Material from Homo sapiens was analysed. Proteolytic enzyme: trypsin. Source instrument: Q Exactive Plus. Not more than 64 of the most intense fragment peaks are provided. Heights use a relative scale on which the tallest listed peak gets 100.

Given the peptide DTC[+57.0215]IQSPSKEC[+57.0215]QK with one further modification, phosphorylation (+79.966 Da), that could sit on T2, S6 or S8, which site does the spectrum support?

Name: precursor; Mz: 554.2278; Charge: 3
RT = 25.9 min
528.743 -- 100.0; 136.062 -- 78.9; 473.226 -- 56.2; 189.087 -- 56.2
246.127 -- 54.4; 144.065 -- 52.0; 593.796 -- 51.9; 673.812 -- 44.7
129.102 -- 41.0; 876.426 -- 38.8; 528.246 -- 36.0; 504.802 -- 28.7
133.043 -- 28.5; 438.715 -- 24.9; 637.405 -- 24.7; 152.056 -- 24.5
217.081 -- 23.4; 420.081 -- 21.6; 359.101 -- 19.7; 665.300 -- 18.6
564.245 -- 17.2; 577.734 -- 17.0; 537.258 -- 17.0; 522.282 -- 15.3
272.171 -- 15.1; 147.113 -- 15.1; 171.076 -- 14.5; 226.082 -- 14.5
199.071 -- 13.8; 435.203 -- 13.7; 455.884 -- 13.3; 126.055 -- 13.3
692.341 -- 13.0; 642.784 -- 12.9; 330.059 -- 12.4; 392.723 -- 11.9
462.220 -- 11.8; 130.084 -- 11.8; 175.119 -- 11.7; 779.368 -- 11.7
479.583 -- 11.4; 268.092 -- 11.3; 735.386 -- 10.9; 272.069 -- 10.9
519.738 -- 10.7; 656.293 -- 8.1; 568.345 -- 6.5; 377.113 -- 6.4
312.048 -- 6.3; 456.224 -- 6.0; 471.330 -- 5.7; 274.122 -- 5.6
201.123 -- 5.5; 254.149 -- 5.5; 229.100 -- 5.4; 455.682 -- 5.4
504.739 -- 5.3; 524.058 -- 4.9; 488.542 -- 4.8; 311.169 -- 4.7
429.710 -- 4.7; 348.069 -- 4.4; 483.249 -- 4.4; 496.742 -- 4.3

Agreement with y7(2+) at 438.715, y6 at 779.368 and y7 at 876.426 is found for S6 but not for S8. The evidence from b2 at 217.081, b3 at 377.113 and y10(2+) at 642.784 fits S6 and not T2. Localized to S6: DTC[+57.0215]IQS[+79.9663]PSKEC[+57.0215]QK.

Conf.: 0.99
Fragment ions:
473.226	y8-98(2+)
189.087	a2
593.796	y10-98(2+)
673.812	y11-98(2+)
129.102	y1-18
876.426	y7
133.043	immonium C(cam)
438.715	y7(2+)
217.081	b2
359.101	b3-18
564.245	y4
577.734	y9-17(2+)
537.258	y9-98(2+)
147.113	y1
199.071	b2-18
435.203	y3
692.341	y5
642.784	y10(2+)
130.084	y1-17
779.368	y6
377.113	b3
429.710	y7-18(2+)